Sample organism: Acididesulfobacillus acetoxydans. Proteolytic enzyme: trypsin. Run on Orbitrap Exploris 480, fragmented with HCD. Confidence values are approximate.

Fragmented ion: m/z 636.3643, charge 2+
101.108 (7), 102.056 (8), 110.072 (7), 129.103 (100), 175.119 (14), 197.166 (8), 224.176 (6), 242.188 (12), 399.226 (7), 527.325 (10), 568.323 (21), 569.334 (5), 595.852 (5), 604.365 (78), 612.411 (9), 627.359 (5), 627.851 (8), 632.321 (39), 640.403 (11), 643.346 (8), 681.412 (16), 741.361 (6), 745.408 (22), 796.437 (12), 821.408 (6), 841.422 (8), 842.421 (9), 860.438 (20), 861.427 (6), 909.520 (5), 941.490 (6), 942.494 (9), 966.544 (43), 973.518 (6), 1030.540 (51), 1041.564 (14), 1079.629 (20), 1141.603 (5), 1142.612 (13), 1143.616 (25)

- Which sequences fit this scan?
  KLGLDIPM[Oxidation]NVR
Est. probability: 0.99

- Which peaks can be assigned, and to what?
  101.108 = a1 | 175.119 = y1 | 224.176 = b2-H2O | 242.188 = b2 | 399.226 = int(LGLD) | 527.325 = b5 | 568.323 = y5-CH4SO | 604.365 = precursor-CH4SO 2+ | 612.411 = a6 | 627.359 = precursor-H2O 2+ | 627.851 = precursor-NH3 2+ | 632.321 = y5 | 640.403 = b6 | 681.412 = y6-CH4SO | 745.408 = y6 | 796.437 = y7-CH4SO | 842.421 = y7-H2O | 860.438 = y7 | 909.520 = y8-CH4SO | 966.544 = y9-CH4SO | 973.518 = y8 | 1030.540 = y9 | 1079.629 = y10-CH4SO | 1143.616 = y10

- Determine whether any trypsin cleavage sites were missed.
  1, namely after K1.

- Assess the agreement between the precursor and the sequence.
  The m/z calculates to 636.3606, so the error is +5.7 ppm.